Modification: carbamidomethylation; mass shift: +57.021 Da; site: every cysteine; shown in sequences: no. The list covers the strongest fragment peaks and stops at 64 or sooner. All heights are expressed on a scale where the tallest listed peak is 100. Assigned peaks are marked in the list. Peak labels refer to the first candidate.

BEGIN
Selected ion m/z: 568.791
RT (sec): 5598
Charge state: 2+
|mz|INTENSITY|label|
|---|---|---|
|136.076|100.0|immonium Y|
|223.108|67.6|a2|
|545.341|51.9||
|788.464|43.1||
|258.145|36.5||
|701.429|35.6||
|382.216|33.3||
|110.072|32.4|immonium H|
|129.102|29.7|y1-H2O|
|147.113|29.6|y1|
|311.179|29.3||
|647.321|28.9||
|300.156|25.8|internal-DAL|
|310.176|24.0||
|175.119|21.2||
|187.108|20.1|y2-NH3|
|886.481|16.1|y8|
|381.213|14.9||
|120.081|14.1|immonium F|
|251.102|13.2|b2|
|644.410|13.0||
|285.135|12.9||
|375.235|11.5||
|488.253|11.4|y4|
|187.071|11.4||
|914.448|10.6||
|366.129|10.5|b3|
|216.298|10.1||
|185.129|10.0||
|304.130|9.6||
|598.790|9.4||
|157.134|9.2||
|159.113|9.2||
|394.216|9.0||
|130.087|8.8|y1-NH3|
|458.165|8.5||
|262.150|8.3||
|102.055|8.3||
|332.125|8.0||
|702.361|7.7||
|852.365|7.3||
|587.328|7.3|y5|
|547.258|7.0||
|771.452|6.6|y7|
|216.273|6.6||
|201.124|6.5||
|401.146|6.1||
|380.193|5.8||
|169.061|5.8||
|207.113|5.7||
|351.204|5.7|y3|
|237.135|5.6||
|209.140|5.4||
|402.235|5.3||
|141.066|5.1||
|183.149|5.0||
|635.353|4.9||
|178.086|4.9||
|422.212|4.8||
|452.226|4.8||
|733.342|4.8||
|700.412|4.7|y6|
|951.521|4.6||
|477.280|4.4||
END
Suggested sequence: SYDALVHFGK (confident, 99%)
Mods: none | Chemical formula: C53H77N13O15 | Calculated monoisotopic mass: 1135.5662 Da | Share of listed intensity explained: 40% | Bond coverage: 7 of 9 | From protein: Receptor expression-enhancing protein 1 (REEP1, Q9H902) | Residues: 114-123 | Organism: Homo sapiens | Measured neutral mass: 1135.567 Da | Order not fixed by the main ion series: S1-Y2, F8-G9

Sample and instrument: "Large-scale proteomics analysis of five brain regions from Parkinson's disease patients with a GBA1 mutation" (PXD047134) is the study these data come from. The origin of the sample is Homo sapiens. Conditions of this sample: material: brain tissue; clinical group: idiopathic Parkinson's disease. Cleaved with trypsin. Spectra were recorded on Q Exactive HF using HCD fragmentation.